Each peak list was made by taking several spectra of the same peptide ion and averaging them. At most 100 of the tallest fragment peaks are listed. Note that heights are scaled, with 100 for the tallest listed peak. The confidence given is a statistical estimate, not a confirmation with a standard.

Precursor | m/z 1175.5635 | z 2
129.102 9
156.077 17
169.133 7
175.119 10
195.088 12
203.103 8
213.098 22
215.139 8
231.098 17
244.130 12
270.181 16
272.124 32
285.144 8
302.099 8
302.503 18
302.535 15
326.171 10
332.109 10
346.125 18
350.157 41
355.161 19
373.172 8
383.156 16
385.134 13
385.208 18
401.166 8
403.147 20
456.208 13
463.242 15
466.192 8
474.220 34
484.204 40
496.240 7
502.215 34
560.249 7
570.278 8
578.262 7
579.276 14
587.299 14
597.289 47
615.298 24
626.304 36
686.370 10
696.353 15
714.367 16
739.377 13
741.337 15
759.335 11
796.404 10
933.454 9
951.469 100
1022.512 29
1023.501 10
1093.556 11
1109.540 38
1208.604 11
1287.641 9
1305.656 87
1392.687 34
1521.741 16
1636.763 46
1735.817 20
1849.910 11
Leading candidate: TEDGVLVDESPVSAPLDYLHGH (firm)
Formula: C103H156N26O37 | Calculated mass: 2349.1125 Da | Explained intensity: 81% | Bonds covered: 19 of 21 | Species: Escherichia coli | Order taken from the database: T1-E2, P15-L16
Peak identities: 156.077 [y1] | 195.088 [y2-H2O] | 203.103 [a2] | 213.098 [y2] | 231.098 [b2] | 270.181 [internal GVL] | 272.124 [internal DGV] | 302.099 [internal EDG] | 326.171 [internal PLD] | 332.109 [internal DES] | 346.125 [b3] | 350.157 [y3] | 385.134 [b4-H2O] | 385.208 [internal DGVL] | 401.166 [internal EDGV] | 403.147 [b4] | 463.242 [y4] | 474.220 [a5] | 484.204 [b5-H2O] | 502.215 [b5] | 587.299 [a6] | 597.289 [b6-H2O] | 615.298 [b6] | 626.304 [y5] | 686.370 [a7] | 696.353 [b7-H2O] | 714.367 [b7] | 739.377 [internal PLDYLH] | 741.337 [y6] | 933.454 [y8-H2O] | 951.469 [y8] | 1022.512 [y9] | 1023.501 [y9 isotope] | 1109.540 [y10] | 1208.604 [y11] | 1287.641 [y12-H2O] | 1305.656 [y12] | 1392.687 [y13] | 1521.741 [y14] | 1636.763 [y15] | 1735.817 [y16]

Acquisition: The sample analysed here came from Escherichia coli. The spectra were recorded with HCD fragmentation.